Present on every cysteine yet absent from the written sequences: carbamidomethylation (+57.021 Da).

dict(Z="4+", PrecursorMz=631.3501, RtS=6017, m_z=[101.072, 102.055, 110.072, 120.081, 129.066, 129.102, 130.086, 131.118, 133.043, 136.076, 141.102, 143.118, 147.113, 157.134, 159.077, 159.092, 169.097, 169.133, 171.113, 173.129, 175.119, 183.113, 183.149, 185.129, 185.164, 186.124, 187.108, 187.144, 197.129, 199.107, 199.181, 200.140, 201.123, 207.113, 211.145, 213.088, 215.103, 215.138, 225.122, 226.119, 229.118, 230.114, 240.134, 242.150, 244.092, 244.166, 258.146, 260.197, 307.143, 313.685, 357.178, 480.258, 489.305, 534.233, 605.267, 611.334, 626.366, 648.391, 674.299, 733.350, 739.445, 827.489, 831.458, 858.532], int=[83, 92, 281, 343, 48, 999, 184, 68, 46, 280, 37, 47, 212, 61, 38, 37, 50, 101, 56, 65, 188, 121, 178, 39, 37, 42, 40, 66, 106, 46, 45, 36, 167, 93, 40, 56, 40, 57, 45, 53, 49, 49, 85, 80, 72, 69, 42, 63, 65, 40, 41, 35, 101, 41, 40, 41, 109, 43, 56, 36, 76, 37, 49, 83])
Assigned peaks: y1 147.113; y2 260.197; y4 489.305; y5 626.366; y5^2 313.685; y6 739.445; y1-H2O 129.102; y1-NH3 130.086; y10-NH3^2 611.334; b2-NH3 211.145; immonium Q 101.072; immonium E 102.055; immonium H 110.072
Shortlist:
* KVSDKEKIDQLQEELLHTQLK (0.90)
Modifications: none | Molecular formula: C110H188N30O37 | Monoisotopic mass: 2521.3752 Da | Mass error: -1.5 ppm | Explained intensity: 39% | Bonds covered: 5 of 20 | Protein: Dynamin-like GTPase OPA1, mitochondrial (OPA1, O60313) | Residues: 208-228 | Protein's organism: Homo sapiens | Residues the ladder does not order: K1-L15, T18-Q19

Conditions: The sample was sourced from Homo sapiens. Sample conditions: strain: HUVEC (primary human umbilical vein endothelial cells); material: endothelial cells; treatment: interleukin 1-beta; extract: cytoplasmic fraction; method: Q Exactive, data-dependent acquisition, label-free. Cleaved with trypsin. Fragmentation was done with HCD.